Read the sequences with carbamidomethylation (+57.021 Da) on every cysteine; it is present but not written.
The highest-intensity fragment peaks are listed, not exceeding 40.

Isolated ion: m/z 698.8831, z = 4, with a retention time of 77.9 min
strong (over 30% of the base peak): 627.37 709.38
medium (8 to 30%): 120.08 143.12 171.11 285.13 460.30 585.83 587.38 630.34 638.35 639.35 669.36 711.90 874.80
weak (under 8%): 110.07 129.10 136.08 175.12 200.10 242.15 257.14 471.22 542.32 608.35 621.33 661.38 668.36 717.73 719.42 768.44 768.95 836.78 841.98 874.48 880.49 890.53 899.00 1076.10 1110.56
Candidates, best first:
1. AVLGANDPEKNFLTTAIRPHGIFGPR with an M+1 precursor 90%
PTMs: none
Share of listed intensity explained: 29%
Bond coverage: 10 of 25
Residues whose order the peaks leave open: A1-V2, G4-D7, P8-K10, T15-R18, P19-P25
Peak assignments: y1 175.12, y8 880.49, y12^2 661.38, y13^2 711.90, y14^2 768.44, y15^2 841.98, y16^2 899.00, y19^2 1076.10, y19^3 717.73, y23^3 836.78, y24^3 874.48, b2 171.11, a2 143.12, internal LGA 242.15, imm H 110.07, imm F 120.08, y14^2 isotope 768.95

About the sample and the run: Species sampled: Homo sapiens. The sample: material: colon tissue; method: LC-MS/MS, Q Exactive HF. The protease used was trypsin. Fragmentation technique: HCD.